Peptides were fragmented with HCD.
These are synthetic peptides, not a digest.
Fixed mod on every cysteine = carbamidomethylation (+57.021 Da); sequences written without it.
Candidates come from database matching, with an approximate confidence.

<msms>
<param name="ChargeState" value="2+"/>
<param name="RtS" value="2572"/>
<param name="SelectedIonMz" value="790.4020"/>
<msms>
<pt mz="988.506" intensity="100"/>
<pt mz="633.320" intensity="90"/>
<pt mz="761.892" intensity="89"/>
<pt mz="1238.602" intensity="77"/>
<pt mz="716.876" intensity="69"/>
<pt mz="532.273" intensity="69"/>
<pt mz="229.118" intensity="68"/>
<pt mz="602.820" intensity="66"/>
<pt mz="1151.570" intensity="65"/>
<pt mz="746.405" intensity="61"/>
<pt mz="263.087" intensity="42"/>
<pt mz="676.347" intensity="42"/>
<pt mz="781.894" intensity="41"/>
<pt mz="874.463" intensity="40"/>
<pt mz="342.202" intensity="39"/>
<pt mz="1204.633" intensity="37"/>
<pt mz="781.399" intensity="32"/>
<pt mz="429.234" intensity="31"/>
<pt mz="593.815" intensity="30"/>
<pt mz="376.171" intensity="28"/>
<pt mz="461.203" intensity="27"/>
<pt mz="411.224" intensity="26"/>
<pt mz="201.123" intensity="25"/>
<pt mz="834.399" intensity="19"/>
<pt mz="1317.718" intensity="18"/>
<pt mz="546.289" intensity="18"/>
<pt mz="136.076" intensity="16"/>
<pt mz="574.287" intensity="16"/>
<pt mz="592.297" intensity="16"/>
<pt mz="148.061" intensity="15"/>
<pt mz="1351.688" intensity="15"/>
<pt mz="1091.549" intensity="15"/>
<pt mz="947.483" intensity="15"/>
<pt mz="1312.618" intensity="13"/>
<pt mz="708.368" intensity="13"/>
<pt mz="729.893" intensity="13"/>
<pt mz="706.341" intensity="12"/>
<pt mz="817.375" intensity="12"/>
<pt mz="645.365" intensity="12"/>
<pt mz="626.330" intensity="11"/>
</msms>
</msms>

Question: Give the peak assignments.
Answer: 148.061 [y1]; 263.087 [y2]; 376.171 [y3]; 532.273 [y4]; 633.320 [y5]; 746.405 [y6]; 874.463 [y7]; 988.506 [y8]; 1151.570 [y9]; 1238.602 [y10]; 1351.688 [y11]; 676.347 [y11^2]; 229.118 [b2]; 342.202 [b3]; 429.234 [b4]; 592.297 [b5]; 706.341 [b6]; 834.399 [b7]; 947.483 [b8]; 1204.633 [b10]; 602.820 [b10^2]; 1317.718 [b11]; 716.876 [b12^2]; 411.224 [b4-H2O]; 574.287 [b5-H2O]; 817.375 [b7-NH3]; 593.815 [b10-H2O^2]; 708.368 [b12-NH3^2]; 201.123 [a2]; 781.399 [precursor-H2O^2]; 781.894 [precursor-NH3^2]; 136.076 [imm Y]

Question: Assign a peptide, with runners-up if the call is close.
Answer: LDLSYNQLTRLDE
Confidence: almost certain

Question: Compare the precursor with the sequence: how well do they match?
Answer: The theoretical m/z is 790.4018, which gives an error of +0.3 ppm.

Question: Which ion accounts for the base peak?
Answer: Assignment for m/z 988.506: y8, i.e. the last 8 residues (NQLTRLDE), charge 1+.